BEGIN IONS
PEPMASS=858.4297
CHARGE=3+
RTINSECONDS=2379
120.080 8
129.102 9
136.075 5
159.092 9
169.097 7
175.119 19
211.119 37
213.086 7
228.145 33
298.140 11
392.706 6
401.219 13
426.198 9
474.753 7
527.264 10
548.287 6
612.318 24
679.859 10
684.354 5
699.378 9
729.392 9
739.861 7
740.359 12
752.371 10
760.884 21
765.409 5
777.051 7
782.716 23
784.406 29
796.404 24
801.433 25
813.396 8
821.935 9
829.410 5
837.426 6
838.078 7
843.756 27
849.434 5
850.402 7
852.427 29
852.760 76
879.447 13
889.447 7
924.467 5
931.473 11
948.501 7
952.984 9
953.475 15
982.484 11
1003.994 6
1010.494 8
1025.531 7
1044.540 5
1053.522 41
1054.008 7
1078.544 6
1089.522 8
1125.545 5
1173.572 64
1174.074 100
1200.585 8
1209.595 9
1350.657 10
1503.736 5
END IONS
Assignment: ARPAGNTGAWAPAEQFFPASNRTR (confidence 0.99)
Mods: none; Molecular formula: C113H169N37O33; Calculated monoisotopic mass: 2572.2684 Da; Intensity explained: 78%; Bonds covered: 12 of 23
Peak assignments: 175.119 y1; 801.433 y7; 401.219 y7(2+); 948.501 y8; 474.753 y8(2+); 548.287 y9(2+); 612.318 y10(2+); 760.884 y13(2+); 889.447 y15(2+); 953.475 y17(2+); 1003.994 y18(2+); 1089.522 y20(2+); 1173.572 y22(2+); 782.716 y22(3+); 228.145 b2; 796.404 b9; 982.484 b10; 1053.522 b11; 527.264 b11(2+); 1350.657 b14; 739.861 b15(2+); 813.396 b16(2+); 784.406 y7-NH3; 392.706 y7-NH3(2+); 931.473 y8-NH3; 1078.544 y9-NH3; 1503.736 y13-NH3; 752.371 y13-NH3(2+); 211.119 b2-NH3; 1025.531 a11; 852.427 precursor-H2O(3+); 852.760 precursor-NH3(3+); 169.097 int(PA); 298.140 int(PAE); 426.198 int(PAEQ); 120.080 imm. F; 159.092 imm. W; 1174.074 y22(2+)+i

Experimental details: Recorded for this sample: run type: standard. Precursor fragmentation: HCD. No biological sample was used; the peptides were synthesised.